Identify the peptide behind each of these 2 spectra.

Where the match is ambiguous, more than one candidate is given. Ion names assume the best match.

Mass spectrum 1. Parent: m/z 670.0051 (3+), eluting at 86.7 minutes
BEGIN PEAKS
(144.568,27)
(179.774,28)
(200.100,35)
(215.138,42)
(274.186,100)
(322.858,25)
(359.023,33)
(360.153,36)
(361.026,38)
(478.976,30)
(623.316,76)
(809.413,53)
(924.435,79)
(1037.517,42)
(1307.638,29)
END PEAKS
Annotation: 274.19: y2 +VR, 623.32: y5 +FSD, 809.41: y7 +SV, 924.44: y8 +D, 1037.52: y9 +L, 1307.64: y12 +AAQ, 215.14: a2, 200.10: AQ internal, 360.15: PDF internal
Top candidate: IEPDFVAAQLDSVFSDVR
Conf.: 0.90

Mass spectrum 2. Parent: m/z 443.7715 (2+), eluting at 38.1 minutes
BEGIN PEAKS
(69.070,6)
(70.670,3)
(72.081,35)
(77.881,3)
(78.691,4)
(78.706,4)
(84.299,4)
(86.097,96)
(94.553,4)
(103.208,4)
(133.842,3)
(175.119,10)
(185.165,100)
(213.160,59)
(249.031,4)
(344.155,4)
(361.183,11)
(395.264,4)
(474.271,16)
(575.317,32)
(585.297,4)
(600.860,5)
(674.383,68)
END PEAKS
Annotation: 175.12: y1 +R, 361.18: y3 +GE, 474.27: y4 +L, 575.32: y5 +T, 674.38: y6 +V, 213.16: b2 +IV, 344.16: y3-NH3, 395.26: b4-H2O, 185.17: a2, 72.08: imm(V), 86.10: imm(L/I)
Top candidate: IVVTLGER
Conf.: 0.90

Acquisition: Protease: trypsin. Recorded on Q Exactive HF.